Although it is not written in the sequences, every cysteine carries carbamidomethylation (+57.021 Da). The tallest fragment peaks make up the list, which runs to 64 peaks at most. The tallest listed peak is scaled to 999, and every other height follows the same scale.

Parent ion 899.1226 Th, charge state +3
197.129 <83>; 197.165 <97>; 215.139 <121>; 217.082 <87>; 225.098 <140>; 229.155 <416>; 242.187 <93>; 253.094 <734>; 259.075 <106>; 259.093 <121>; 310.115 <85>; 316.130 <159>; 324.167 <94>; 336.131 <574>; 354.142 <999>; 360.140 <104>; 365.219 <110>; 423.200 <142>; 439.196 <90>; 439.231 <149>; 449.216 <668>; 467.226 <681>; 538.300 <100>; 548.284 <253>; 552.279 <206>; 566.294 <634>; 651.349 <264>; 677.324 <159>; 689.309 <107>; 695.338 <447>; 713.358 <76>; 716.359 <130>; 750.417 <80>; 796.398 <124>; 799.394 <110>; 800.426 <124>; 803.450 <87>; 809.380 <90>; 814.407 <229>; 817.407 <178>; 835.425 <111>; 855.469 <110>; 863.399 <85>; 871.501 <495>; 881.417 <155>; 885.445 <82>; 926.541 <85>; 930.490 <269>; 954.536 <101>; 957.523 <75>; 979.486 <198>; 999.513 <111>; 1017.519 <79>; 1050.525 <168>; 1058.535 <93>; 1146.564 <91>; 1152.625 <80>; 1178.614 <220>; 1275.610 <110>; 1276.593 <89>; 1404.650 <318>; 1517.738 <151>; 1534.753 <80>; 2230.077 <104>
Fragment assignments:
- 242.187: b2
- 365.219: y3
- 677.324: y6-H2O
- 695.338: y6
- 716.359: b8
- 799.394: b9-H2O
- 809.380: y8
- 814.407: b16-H2O++
- 817.407: b9
- 930.490: b10
- 979.486: y10
- 999.513: b11-H2O
- 1017.519: b11
- 1050.525: y11
- 1146.564: b12
- 1178.614: y12
- 1275.610: b13
- 1404.650: b14
- 1517.738: b15
- 2230.077: b23
Assignment: KIGASGSDTLSEEEIKAGLGGNDTKAF (very strong, 99%)
Formula: C114H187N31O44
Theoretical neutral mass: 2694.3348 Da
Mass error: +4.1 ppm
Matched intensity: 26%
Bond coverage: 15 of 26
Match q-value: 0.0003
Residues whose order the peaks leave open: K1-I2, G3-D8, G18-L19, N22-D23, K25-F27

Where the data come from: The sample material stems from Caenorhabditis elegans. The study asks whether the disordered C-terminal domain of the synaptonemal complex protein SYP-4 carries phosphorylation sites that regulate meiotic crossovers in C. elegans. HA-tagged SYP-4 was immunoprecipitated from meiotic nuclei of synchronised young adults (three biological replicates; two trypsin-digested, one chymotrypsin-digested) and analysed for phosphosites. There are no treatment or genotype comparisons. Sample details: strain: syp-4::ha(ie29); gfp::cosa-1(meIs8); genotype: HA-tagged SYP-4, GFP-tagged COSA-1; material: meiotic nuclei from germline; time: young adult (48 hours after L1); medium: peptone-enriched nematode growth medium with E. coli OP50; treatment: bait: anti-HA antibody (SYP-4::HA); extract: anti-HA immunoprecipitation, in-gel digestion. Proteolytic enzyme: chymotrypsin.